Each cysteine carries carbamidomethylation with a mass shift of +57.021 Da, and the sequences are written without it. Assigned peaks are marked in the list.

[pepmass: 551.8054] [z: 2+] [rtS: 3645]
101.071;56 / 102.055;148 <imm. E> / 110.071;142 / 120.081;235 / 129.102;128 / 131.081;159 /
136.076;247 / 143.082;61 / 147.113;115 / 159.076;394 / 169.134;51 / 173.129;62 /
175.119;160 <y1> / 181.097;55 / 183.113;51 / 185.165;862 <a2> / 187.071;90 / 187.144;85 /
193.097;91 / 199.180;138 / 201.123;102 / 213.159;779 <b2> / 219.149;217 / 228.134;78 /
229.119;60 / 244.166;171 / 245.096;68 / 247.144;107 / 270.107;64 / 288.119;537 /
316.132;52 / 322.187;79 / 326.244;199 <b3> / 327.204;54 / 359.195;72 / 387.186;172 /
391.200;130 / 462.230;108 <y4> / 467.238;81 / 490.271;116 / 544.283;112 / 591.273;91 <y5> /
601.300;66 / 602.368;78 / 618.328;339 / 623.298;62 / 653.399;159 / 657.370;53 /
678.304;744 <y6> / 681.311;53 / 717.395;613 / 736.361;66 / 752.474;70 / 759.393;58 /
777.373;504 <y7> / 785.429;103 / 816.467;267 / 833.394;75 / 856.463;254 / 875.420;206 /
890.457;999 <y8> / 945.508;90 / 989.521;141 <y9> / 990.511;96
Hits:
#1 IVLVSEASER	0.90
Modifications: none
Molecular formula: C47H83N13O17
Observed mass: 1101.596 Da
Residues whose order the peaks leave open: A7-E9
Likely co-fragmented peptide: TGEVVQVM(+15.99)PK [z=2] - 147.113 [y1] | 159.076 [b2] | 244.166 [y2] | 288.119 [b3] | 387.186 [b4] | 391.200 [y3] | 490.271 [y4] | 618.328 [y5] | 717.395 [y6] | 816.467 [y7] | 945.508 [y8]

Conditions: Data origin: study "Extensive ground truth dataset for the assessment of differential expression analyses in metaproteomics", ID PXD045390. Enzyme used for proteolysis: trypsin. The instrument in this experiment was Orbitrap Exploris 480; ions were fragmented by HCD.